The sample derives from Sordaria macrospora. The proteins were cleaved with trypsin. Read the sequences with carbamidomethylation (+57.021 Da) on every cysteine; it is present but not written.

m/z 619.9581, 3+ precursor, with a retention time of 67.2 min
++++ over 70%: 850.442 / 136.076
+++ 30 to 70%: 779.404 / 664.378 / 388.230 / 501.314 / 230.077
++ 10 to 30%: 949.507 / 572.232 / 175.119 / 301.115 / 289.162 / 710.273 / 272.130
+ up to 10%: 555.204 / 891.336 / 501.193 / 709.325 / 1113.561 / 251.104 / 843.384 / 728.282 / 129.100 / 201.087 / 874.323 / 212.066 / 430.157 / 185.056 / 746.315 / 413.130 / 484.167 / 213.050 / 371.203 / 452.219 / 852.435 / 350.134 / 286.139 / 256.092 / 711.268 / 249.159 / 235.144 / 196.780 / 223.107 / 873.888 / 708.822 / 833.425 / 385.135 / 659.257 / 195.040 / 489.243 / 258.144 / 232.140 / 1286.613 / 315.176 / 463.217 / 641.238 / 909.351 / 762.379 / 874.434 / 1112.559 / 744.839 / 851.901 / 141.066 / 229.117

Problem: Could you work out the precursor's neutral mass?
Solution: Applying (m/z − 1.00728) × 3 yields 1856.852 Da.

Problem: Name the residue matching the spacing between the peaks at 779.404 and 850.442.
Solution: Gap 71.038: alanine (A), residue mass 71.037.

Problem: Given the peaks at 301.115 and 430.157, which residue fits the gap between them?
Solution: Observed 129.042, residue mass 129.043, matched to glutamate (E).

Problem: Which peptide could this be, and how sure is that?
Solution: DNAEAASSYVADYIVNR [almost certain]

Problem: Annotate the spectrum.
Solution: {"y1": 175.119, "y2": 289.162, "y3": 388.230, "y4": 501.314, "y5": 664.378, "y6": 779.404, "y7": 850.442, "y8": 949.507, "y9": 1112.559, "b2": 230.077, "b3": 301.115, "b4": 430.157, "b5": 501.193, "b6": 572.232, "b7": 659.257, "b9": 909.351, "y3-NH3": 371.203, "y6-NH3": 762.379, "b2-H2O": 212.066, "b2-NH3": 213.050, "b4-NH3": 413.130, "b5-NH3": 484.167, "b6-NH3": 555.204, "b8-H2O": 728.282, "internal AE": 201.087, "internal SY-CO": 223.107, "internal SY": 251.104, "internal VAD": 286.139, "internal ADY": 350.134, "internal ADYI": 463.217, "Imm-Y": 136.076}

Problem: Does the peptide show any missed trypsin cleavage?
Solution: Count: 0.